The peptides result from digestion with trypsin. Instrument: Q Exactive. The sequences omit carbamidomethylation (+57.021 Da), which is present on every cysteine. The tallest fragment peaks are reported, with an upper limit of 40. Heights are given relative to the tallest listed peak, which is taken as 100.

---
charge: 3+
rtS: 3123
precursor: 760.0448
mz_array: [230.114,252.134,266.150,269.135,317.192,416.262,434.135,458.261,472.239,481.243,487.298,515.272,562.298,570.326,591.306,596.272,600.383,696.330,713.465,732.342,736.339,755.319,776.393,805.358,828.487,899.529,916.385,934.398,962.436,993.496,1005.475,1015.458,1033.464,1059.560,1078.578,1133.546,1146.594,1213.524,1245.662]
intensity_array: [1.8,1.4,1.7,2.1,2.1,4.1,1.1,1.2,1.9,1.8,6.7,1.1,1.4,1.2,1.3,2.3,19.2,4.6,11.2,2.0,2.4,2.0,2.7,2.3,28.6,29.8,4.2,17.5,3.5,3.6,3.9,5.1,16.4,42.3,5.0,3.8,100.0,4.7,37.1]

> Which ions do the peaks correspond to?
317.192 = y3 +AAR | 416.262 = y4 +V | 487.298 = y5 +A | 600.383 = y6 +L | 713.465 = y7 +I | 828.487 = y8 +D | 899.529 = y9 +A | 1059.560 = y10 +C | 1146.594 = y11 +S | 1245.662 = y12 +V | 230.114 = b2 +TQ | 472.239 = b4 +IE | 934.398 = b9 | 1033.464 = b10 +V | 916.385 = b9-H2O | 1015.458 = b10-H2O | 434.135 = int SCAD

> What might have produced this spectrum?
TQIESSCAGVVSCADILAVAAR
Conf.: almost certain

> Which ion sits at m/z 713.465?
That's y7 at m/z 713.465, in other words the last 7 residues (ILAVAAR), charge 1+.

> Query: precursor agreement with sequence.
By calculation the m/z is 760.0437, which means an error of +1.4 ppm.

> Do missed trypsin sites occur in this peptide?
It has none.

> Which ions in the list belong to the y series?
y3, y4, y5, y6, y7, y8, y9, y10, y11 and y12.